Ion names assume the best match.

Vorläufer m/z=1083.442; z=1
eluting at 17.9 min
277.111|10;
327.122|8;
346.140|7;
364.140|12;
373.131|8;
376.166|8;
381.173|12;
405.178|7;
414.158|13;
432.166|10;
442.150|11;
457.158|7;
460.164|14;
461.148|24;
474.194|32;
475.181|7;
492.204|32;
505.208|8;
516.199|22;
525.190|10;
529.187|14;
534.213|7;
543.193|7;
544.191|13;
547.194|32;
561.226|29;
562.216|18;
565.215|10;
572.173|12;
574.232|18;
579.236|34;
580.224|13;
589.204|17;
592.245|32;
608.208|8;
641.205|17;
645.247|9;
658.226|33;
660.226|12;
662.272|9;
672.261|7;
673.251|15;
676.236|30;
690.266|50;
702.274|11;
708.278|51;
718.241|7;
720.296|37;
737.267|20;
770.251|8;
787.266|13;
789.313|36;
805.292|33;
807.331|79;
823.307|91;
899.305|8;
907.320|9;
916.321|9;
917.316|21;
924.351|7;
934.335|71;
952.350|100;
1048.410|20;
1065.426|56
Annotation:
- 376.166: y3 +DEL
- 505.208: y4 +E
- 592.245: y5 +S
- 720.296: y6 +Q
- 807.331: y7 +S
- 277.111: b2 +FE
- 364.140: b3 +S
- 492.204: b4 +Q
- 579.236: b5 +S
- 708.278: b6 +E
- 823.307: b7 +D
- 952.350: b8 +E
- 574.232: y5-H2O
- 702.274: y6-H2O
- 789.313: y7-H2O
- 474.194: b4-H2O
- 475.181: b4-NH3
- 561.226: b5-H2O
- 562.216: b5-NH3
- 690.266: b6-H2O
- 805.292: b7-H2O
- 934.335: b8-H2O
- 924.351: a8
- 1065.426: parent-H2O
- 432.166: int(ESQS)
- 460.164: int(QSED)
- 461.148: int(SEDE)
Candidates, best first: {"FESQSEDEL": 0.99}
Modified residues: none
Molecular formula: C45H66N10O21
Calculated monoisotopic mass: 1082.4404 Da
Taxon: Homo sapiens
Measured neutral mass: 1082.435 Da
Order not shown by the fragments: F1-E2

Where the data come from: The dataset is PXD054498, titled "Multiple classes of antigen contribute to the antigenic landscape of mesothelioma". Taxon: Homo sapiens. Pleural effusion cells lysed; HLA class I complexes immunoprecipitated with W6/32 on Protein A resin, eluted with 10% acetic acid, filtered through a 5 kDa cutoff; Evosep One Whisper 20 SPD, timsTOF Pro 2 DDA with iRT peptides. Experimental condition: material: pleural effusion cells; clinical group: epithelioid malignant pleural mesothelioma; extract: HLA class I peptides (W6/32 immunoprecipitation). Protease: none. The mass spectrometer used for acquisition was Bruker Daltonics timsTOF series.